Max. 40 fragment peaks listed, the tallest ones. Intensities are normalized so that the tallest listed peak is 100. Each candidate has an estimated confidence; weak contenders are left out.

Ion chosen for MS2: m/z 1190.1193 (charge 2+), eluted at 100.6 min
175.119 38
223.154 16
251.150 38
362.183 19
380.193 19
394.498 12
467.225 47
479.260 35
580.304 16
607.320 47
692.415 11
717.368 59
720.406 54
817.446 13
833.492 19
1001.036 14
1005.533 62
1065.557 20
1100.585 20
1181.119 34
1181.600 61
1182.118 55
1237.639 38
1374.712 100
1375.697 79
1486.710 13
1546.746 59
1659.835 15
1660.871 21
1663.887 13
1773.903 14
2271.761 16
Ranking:
* HIEVQLLGDHHGNIVHLYER	99%
Modifications: none
Mass error: -0.1 ppm
Matched intensity: 74%
Cleavages seen: 13 of 19
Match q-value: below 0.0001
Order not fixed by the main ion series: H1-I2, G8-D9, G12-V15, Y18-E19
Fragment annotation:
* 175.119 = y1 +R
* 467.225 = y3 +YE
* 580.304 = y4 +L
* 717.368 = y5 +H
* 1100.585 = y9
* 1237.639 = y10 +H
* 1374.712 = y11 +H
* 1546.746 = y13 +GD
* 1659.835 = y14 +L
* 251.150 = b2 +HI
* 380.193 = b3 +E
* 479.260 = b4 +V
* 607.320 = b5 +Q
* 720.406 = b6 +L
* 833.492 = b7 +L
* 1005.533 = b9 +GD
* 362.183 = b3-H2O
* 223.154 = a2
* 1181.119 = p-H2O++
* 1181.600 = p-NH3++

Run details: Species sampled: Caenorhabditis elegans. Recorded for this sample: material: whole animals, neuronal proteins labelled by TurboID; genotype: pan-neuronal pkc-1(A160E) gain of function; pan-neuronal TurboID; time: young adult; extract: streptavidin-enriched proteins, total peptides. Cleaved with trypsin. Acquisition: HCD on Q Exactive HF.